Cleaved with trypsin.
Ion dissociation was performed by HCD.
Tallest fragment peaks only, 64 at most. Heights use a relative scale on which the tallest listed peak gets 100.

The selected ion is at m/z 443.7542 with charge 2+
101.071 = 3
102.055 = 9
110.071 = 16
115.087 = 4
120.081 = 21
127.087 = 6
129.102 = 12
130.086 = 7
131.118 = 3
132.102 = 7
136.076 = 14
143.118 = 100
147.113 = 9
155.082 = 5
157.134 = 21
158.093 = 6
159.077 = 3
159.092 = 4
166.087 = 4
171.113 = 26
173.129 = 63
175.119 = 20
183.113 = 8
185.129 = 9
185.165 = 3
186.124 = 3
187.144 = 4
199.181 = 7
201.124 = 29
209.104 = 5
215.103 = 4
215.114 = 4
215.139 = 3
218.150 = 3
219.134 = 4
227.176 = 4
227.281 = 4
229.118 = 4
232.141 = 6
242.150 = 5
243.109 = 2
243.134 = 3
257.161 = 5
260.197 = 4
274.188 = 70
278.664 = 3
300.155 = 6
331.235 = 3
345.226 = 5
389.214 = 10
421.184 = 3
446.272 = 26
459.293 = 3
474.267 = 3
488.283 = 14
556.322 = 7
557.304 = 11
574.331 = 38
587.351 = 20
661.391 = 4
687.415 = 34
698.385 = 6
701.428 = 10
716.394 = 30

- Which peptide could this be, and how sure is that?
  GIEVVDVR (secure)

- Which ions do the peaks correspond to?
  imm(E) (102.055) | a2 (143.118) | y1-NH3 (158.093) | b2 (171.113) | y1 (175.119) | y2-NH3 (257.161) | y2 (274.188) | b3 (300.155) | y3 (389.214) | y4 (488.283) | y5 (587.351) | y6-H2O (698.385) | y6 (716.394)